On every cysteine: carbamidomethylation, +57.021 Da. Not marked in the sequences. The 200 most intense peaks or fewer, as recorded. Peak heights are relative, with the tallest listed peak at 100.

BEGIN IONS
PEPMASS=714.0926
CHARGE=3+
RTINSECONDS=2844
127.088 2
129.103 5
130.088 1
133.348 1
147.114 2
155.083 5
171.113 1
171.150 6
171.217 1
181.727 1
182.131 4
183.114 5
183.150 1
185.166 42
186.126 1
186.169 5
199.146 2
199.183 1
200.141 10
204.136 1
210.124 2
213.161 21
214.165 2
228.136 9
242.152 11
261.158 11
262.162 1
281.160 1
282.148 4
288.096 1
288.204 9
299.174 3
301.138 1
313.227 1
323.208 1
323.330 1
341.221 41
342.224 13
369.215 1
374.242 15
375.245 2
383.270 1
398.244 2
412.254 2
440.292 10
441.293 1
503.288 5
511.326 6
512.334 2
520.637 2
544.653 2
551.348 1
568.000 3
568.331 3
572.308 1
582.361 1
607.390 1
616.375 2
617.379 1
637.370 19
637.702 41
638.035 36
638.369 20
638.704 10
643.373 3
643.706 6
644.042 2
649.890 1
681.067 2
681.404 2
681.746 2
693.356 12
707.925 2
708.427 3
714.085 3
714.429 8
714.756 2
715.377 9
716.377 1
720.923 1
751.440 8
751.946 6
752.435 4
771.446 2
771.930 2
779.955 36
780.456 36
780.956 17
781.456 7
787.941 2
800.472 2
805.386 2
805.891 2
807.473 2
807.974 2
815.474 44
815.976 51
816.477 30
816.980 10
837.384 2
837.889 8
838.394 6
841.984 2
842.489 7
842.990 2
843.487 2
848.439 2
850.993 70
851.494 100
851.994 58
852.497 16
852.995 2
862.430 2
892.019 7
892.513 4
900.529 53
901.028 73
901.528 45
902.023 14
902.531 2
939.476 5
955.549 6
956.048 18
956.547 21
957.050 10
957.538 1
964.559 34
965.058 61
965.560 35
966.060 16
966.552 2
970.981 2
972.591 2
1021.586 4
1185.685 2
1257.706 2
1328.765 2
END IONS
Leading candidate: VIQVAAGSSNLKRVTLELGGK
Certainty: 0.99
Theoretical neutral mass: 2139.2376 Da
Matched intensity: 79%
Bond coverage: 16 of 20
Taxon: Homo sapiens
Measured neutral mass: 2139.256 Da
Order taken from the database: S9-N10, L11-K12, R13-T15
Ions assigned: y(1)+ +K = 147.114; y(2)+ +G = 204.136; y(3)+ +G = 261.158; y(4)+ +L = 374.242; y(5)+ +E = 503.288; y(6)+ +L = 616.375; y(9)+ +RVT = 972.591; y(11)++ +LK = 607.390; y(13)++ +SN = 707.925; y(14)++ +S = 751.440; y(15)++ +G = 779.955; y(16)++ +A = 815.474; y(17)++ +A = 850.993; y(18)++ +V = 900.529; y(19)++ +Q = 964.559; y(19)+++ = 643.373; y(20)+++ +I = 681.067; b(2)+ +VI = 213.161; b(3)+ +Q = 341.221; b(4)+ +V = 440.292; b(5)+ +A = 511.326; b(6)+ +A = 582.361; y(1)-H2O+ = 129.103; y(1)-NH3+ = 130.088; y(2)-H2O+ = 186.126; y(15)-NH3++ = 771.446; y(17)-H2O++ = 841.984; y(18)-NH3++ = 892.019; y(19)-NH3++ = 956.048; b(3)-H2O+ = 323.208; a(2)+ = 185.166; a(3)+ = 313.227; int VA = 171.113; int QV-CO = 200.141; int QV = 228.136; int IQ = 242.152; int QVA = 299.174; int NLKR = 512.334; a(2)+ 13C = 186.169; b(2)+ 13C = 214.165; y(3)+ 13C = 262.162; b(3)+ 13C = 342.224; y(4)+ 13C = 375.245; b(4)+ 13C = 441.293; y(19)+++ 13C = 643.706; y(19)+++ 13C2 = 644.042; y(20)+++ 13C = 681.404; y(13)++ 13C = 708.427; y(14)++ 13C = 751.946; y(15)++ 13C = 780.456; y(15)++ 13C2 = 780.956; y(15)++ 13C3 = 781.456; y(16)++ 13C = 815.976; y(16)++ 13C2 = 816.477; y(16)++ 13C3 = 816.980; y(17)++ 13C = 851.494; y(17)++ 13C2 = 851.994; y(17)++ 13C3 = 852.497; y(18)-NH3++ 13C = 892.513; y(18)++ 13C = 901.028; y(18)++ 13C2 = 901.528; y(18)++ 13C3 = 902.023; y(19)-NH3++ 13C = 956.547; y(19)-NH3++ 13C2 = 957.050; y(19)++ 13C = 965.058; y(19)++ 13C2 = 965.560; y(19)++ 13C3 = 966.060

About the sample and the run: The sample is from Homo sapiens. Proteins were cut into peptides with trypsin. Spectra were acquired by HCD fragmentation.